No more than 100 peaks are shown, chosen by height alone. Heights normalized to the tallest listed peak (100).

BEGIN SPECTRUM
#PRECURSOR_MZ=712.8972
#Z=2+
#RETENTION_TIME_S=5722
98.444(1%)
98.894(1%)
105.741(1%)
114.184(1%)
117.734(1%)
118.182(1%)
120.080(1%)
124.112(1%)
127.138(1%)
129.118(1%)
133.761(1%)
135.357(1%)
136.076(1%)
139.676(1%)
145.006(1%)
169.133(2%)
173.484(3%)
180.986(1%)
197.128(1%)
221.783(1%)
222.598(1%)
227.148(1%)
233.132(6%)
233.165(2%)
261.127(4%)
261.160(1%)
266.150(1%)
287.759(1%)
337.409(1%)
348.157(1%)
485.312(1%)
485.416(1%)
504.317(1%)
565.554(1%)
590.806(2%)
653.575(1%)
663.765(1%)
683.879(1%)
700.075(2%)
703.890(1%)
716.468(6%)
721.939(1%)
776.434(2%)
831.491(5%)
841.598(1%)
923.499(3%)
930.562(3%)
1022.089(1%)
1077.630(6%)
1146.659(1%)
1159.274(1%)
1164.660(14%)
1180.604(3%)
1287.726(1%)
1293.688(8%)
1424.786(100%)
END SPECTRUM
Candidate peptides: {"M[+15.9949]LSFVDTRTLLL": 0.99}
PTMs: oxidation on M1
Precursor mass error: +3.8 ppm
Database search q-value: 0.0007
Species: Homo sapiens
Order not shown by the fragments: M1-L2, T7-L10
Peak labels: 120.08 is immonium F | 197.13 is b_2-CH4SO | 233.13 is a_2 | 261.13 is b_2 | 348.16 is b_3 | 590.81 is b_10(2+) | 703.89 is precursor-H2O(2+) | 716.47 is y_6 | 831.49 is y_7 | 930.56 is y_8 | 1077.63 is y_9 | 1146.66 is y_10-H2O | 1164.66 is y_10 | 1180.60 is b_10 | 1293.69 is b_11 | 1424.79 is precursor

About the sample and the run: The biological material was derived from Homo sapiens. Sample details: run type: fraction series; strain: SK-N-MC expressing HLA-A*02:01; material: cells; health: Ewing sarcoma; treatment: untreated; extract: HLA class I peptides (bb7.2 immunoprecipitation); fraction: 6. Enzyme: none (no digestion step). Acquisition instrument: Orbitrap Fusion.